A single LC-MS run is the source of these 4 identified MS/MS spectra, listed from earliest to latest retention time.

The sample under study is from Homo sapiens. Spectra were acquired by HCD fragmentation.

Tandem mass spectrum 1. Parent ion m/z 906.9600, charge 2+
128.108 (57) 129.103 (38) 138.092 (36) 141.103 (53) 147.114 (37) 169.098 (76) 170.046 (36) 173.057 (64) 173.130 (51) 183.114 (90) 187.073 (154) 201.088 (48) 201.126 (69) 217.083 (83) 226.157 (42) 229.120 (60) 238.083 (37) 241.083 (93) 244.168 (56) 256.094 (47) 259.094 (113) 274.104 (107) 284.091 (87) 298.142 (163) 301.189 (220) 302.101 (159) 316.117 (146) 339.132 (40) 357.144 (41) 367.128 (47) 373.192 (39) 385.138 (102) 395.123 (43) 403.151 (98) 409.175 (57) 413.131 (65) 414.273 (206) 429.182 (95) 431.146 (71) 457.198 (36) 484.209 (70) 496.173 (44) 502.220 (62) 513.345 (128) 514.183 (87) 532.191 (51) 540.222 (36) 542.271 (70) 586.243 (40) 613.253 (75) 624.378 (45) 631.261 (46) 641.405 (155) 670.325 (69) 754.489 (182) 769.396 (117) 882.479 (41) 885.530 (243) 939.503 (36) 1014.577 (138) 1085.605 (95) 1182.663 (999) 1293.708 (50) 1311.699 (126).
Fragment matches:
129.103	y1-H2O
141.103	internal-PA-CO
147.114	y1
169.098	internal-PA
173.057	internal-DG
173.130	a2
183.114	b2-H2O
187.073	internal-GE
201.088	internal-AE
201.126	b2
217.083	internal-TD
226.157	y2-H2O
241.083	internal-EE-H2O
244.168	y2
256.094	internal-TDG-H2O
259.094	internal-EE
274.104	internal-TDG
284.091	internal-DGE-H2O
298.142	b3-H2O
301.189	y3
302.101	internal-DGE
316.117	internal-GEE
373.192	internal-MIQ
403.151	internal-TDGE
414.273	y4
429.182	internal-PAEM
431.146	internal-DGEE
484.209	b5-H2O
502.220	b5
513.345	y5
542.271	internal-PAEMI
613.253	b6-H2O
624.378	y6-NH3
631.261	b6
641.405	y6
670.325	internal-PAEMIQ
754.489	y7
885.530	y8
1014.577	y9
1085.605	y10
1182.663	y11
1293.708	y12-H2O
1311.699	y12
Putative peptide: VTDGEEPAEMIQVLGPK, confident, 99%
Monoisotopic mass: 1811.8975 Da
Backbone bonds with an ion: 13 of 16
Taxon: Homo sapiens
Neutral mass: 1811.905 Da

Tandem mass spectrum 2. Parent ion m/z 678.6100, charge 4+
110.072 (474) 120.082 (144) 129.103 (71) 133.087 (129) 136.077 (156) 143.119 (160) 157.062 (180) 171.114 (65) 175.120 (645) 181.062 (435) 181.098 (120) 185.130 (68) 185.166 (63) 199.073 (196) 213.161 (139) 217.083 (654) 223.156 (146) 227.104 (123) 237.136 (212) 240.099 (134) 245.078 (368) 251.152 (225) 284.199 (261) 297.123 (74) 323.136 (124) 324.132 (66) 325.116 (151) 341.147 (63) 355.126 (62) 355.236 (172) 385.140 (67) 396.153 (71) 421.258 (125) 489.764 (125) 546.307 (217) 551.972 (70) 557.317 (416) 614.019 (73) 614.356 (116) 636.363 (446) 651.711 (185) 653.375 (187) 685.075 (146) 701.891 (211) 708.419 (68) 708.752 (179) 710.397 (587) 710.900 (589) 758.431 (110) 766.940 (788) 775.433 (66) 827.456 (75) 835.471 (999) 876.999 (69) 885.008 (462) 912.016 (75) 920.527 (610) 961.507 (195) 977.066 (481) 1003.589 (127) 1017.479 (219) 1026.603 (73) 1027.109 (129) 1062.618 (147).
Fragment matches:
110.072	imm H
143.119	internal-AV-CO
171.114	internal-AV
175.120	y1
185.130	internal-LA
185.166	internal-VL-CO
213.161	internal-VL
223.156	internal-HL-CO
237.136	internal-VH
251.152	internal-HL
284.199	internal-AVL
355.236	internal-AVLA
421.258	internal-LAVH
489.764	y8 2+
546.307	y9 2+
557.317	y14 3+
614.019	y16 3+
614.356	y16 3+ isotope
636.363	y5
651.711	y17 3+
653.375	y11 2+
701.891	y12-NH3 2+
708.419	y19 3+
710.397	y12 2+
710.900	y12 2+ isotope
758.431	y13-NH3 2+
766.940	y13 2+
775.433	y6-NH3
835.471	y14 2+
885.008	y15 2+
912.016	y16-NH3 2+
920.527	y16 2+
961.507	y8-NH3
977.066	y17 2+
1026.603	y18 2+
1027.109	y18 2+ isotope
Putative peptide: (+43.01)-EQGAC(+57.02)AVLAVHLNTLLGERPVQHR, confident, 99%
Monoisotopic mass: 2710.4086 Da
Backbone bonds with an ion: 13 of 23
Taxon: Homo sapiens
Neutral mass: 2710.411 Da

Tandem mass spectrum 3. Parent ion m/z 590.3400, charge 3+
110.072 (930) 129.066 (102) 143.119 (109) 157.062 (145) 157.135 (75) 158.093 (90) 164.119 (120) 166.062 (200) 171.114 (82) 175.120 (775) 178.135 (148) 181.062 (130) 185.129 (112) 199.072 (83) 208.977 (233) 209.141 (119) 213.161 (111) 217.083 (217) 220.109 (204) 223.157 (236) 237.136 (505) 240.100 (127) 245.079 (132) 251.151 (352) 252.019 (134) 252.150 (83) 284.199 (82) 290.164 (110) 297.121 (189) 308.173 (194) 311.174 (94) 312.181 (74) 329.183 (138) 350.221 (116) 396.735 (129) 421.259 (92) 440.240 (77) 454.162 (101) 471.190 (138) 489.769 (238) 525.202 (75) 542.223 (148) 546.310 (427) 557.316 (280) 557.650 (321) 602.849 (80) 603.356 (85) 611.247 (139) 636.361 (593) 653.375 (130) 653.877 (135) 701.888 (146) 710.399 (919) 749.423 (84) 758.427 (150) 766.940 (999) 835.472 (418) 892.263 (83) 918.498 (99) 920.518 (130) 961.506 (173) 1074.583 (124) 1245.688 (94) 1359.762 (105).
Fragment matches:
110.072	imm H
143.119	internal-LG-CO
158.093	y1-NH3
171.114	internal-LG
175.120	y1
209.141	a2
223.157	internal-HL-CO
237.136	b2
251.151	internal-HL
284.199	internal-LLG
311.174	internal-LNT-H2O
312.181	y2
329.183	internal-LNT
350.221	b3
396.735	y6 2+
440.240	y3
489.769	y8 2+
546.310	y9 2+
557.316	y14 3+
557.650	y14 3+ isotope
602.849	y10 2+
603.356	y10 2+ isotope
636.361	y5
653.375	y11 2+
653.877	y11 2+ isotope
701.888	y12-NH3 2+
710.399	y12 2+
758.427	y13-NH3 2+
766.940	y13 2+
835.472	y14 2+
961.506	y8-NH3
1074.583	y9-NH3
Putative peptide: VHLNTLLGERPVQHR, confident, 99%
Monoisotopic mass: 1767.9856 Da
Backbone bonds with an ion: 12 of 14
Taxon: Homo sapiens
Neutral mass: 1767.998 Da

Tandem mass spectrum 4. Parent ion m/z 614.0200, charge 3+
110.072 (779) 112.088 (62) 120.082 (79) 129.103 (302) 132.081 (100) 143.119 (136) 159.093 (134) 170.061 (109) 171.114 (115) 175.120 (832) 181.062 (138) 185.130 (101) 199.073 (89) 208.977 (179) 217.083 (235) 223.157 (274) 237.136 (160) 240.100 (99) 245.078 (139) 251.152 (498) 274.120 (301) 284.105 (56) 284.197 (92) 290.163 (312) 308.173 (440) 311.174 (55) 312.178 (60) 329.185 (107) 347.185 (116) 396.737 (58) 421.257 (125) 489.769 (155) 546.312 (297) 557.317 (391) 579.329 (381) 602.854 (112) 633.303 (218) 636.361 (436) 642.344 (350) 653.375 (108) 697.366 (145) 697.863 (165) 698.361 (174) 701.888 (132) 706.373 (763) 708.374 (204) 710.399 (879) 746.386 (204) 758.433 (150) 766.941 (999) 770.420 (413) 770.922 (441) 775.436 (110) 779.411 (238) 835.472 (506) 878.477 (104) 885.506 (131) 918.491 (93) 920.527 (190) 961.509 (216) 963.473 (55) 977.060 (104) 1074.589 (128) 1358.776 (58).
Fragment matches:
110.072	imm H
112.088	imm R-NH3
143.119	a2
171.114	b2
175.120	y1
223.157	internal-HL-CO
237.136	internal-VH
251.152	internal-HL
284.197	internal-LLG
290.163	b3-H2O
308.173	b3
311.174	internal-LNT-H2O
312.178	y2
329.185	internal-LNT
396.737	y6 2+
421.257	b4
489.769	y8 2+
546.312	y9 2+
557.317	y14 3+
636.361	y5
653.375	y11 2+
701.888	y12-NH3 2+
710.399	y12 2+
758.433	y13-NH3 2+
766.941	y13 2+
775.436	y6-NH3
835.472	y14 2+
920.527	p 2+
961.509	y8-NH3
1074.589	y9-NH3
Putative peptide: AVHLNTLLGERPVQHR, confident, 99%
Monoisotopic mass: 1839.0227 Da
Backbone bonds with an ion: 10 of 15
Taxon: Homo sapiens
Neutral mass: 1839.038 Da